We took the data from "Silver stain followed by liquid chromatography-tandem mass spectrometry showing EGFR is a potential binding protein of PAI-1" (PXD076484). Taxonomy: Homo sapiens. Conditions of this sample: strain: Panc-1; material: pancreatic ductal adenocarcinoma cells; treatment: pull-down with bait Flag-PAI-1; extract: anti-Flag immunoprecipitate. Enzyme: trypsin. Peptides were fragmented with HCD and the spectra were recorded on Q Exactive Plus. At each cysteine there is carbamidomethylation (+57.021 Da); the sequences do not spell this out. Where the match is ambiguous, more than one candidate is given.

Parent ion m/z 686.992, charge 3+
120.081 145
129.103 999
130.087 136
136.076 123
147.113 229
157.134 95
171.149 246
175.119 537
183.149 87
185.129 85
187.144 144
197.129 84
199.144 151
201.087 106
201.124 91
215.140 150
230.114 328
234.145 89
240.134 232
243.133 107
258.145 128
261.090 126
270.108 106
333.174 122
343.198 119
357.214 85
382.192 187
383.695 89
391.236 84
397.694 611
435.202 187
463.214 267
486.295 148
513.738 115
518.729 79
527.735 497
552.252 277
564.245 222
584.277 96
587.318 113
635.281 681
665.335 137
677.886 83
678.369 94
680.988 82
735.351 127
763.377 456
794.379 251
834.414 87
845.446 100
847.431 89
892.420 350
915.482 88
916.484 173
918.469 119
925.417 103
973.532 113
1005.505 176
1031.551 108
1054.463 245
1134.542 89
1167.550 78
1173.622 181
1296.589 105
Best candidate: EREHLEMELEKAEMER (98%)
Mods: none
Molecular formula: C84H139N25O31S2
Share of listed intensity explained: 56%
Cleavages seen: 11 of 15
Species: Homo sapiens
Interpreted peaks: 175.119 is y1, 201.087 is int(AE), 215.140 is int(LE-CO), 240.134 is int(EK-H2O), 243.133 is int(LE), 258.145 is int(EK), 261.090 is int(EM), 333.174 is b5²⁺, 382.192 is y6²⁺, 397.694 is b6²⁺, 435.202 is y3, 463.214 is b7²⁺, 518.729 is b8-H2O²⁺, 527.735 is b8²⁺, 552.252 is b4, 564.245 is y4, 584.277 is b9²⁺, 635.281 is y5, 665.335 is b5, 680.988 is p-H2O³⁺, 763.377 is y6, 794.379 is b6, 892.420 is y7, 925.417 is b7, 1005.505 is y8, 1054.463 is b8, 1134.542 is y9, 1167.550 is b9, 1296.589 is b10
Looks chimeric with: TQILAASYELHK (2+, m/z 687.37): 147.113 is y1, 230.114 is b2, 343.198 is b3, 847.431 is y7, 918.469 is y8, 1031.551 is y9